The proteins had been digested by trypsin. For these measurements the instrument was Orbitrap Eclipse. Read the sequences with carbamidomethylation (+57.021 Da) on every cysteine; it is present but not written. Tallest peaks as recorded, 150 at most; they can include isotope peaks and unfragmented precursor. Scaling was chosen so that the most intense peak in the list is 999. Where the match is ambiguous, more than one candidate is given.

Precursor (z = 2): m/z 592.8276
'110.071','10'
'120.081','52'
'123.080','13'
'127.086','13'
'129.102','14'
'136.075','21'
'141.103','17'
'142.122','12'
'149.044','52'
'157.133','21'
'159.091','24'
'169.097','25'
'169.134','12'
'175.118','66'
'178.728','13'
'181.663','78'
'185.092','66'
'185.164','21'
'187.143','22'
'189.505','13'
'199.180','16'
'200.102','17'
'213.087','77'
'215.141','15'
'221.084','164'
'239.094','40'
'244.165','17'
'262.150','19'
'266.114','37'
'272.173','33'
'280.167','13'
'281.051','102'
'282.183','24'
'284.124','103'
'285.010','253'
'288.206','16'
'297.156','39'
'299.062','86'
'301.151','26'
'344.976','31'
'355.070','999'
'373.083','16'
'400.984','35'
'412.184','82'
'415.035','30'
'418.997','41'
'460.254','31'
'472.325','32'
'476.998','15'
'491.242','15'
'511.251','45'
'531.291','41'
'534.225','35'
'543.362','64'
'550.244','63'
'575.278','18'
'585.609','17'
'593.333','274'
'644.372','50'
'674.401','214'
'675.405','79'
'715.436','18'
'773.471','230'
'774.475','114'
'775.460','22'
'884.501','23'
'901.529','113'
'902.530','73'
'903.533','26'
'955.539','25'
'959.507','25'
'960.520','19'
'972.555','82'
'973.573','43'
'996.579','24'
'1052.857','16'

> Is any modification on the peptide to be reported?
Nope.

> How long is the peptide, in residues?
Peptide length = 11 residues.

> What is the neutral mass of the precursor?
1183.641 Da, the result of (m/z minus 1.00728) times 2.

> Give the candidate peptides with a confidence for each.
DPAQVMAALLR
Confidence: very high, 99%

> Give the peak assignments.
773.471 -> y7, 674.401 -> y6, 774.475 -> y7 iso1, 901.529 -> y8, 284.124 -> b3, 412.184 -> b4, 675.405 -> y6 iso1, 213.087 -> b2, 902.530 -> y8 iso1, 185.092 -> a2, 175.118 -> y1, 543.362 -> y5, 511.251 -> b5, 297.156 -> int PAQ, 266.114 -> b3-H2O, 472.325 -> y4, 903.533 -> y8 iso2, 955.539 -> y9-NH3, 884.501 -> y8-NH3, 288.206 -> y2

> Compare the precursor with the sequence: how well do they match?
The expected m/z is 592.8264, making the error +2.0 ppm.

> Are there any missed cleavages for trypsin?
No missed cleavages.

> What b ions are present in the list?
b2, b3, b4 and b5.

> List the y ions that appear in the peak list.
y1, y2, y4, y5, y6, y7 and y8.